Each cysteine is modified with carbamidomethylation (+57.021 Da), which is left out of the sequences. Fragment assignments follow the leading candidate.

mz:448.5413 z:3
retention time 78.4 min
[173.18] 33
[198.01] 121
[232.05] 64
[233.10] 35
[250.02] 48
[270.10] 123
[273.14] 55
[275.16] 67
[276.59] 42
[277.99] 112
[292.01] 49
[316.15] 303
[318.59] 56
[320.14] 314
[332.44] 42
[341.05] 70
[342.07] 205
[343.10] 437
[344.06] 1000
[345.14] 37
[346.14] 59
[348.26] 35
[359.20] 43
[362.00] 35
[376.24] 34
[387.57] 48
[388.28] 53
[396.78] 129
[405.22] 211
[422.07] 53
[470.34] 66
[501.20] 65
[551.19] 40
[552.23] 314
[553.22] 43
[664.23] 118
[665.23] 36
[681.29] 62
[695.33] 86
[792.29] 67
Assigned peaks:
- 348.26: y2 +YR(+10.01)
- 405.22: y3 +G
- 552.23: y4 +F
- 276.59: y4^2
- 501.20: b4
- 664.23: b5 +Y
- 792.29: b6 +Q
- 396.78: b6^2
- 470.34: b7^2 +F
- 665.23: b5 M+1
Interpretation: THFDYQFGYR(+10.01) (99%)
PTMs: a heavy SILAC label on R10; Formula: C57[13C]6H80N12[15N]4O17; Calculated monoisotopic mass: 1342.5970 Da; Bond coverage: 5 of 9; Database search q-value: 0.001; Source protein: La-related protein 1 (LARP1, Q6PKG0); Position in protein: 357-366; Taxon: Homo sapiens; Neutral mass: 1342.602 Da

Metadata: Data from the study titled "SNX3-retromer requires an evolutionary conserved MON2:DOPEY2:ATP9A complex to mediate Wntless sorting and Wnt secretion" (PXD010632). The origin of the sample is Homo sapiens. Digestion was done with trypsin. Spectra were acquired by CID fragmentation; the instrument was LTQ Orbitrap Velos. Fragment tolerance: 0.5 m/z.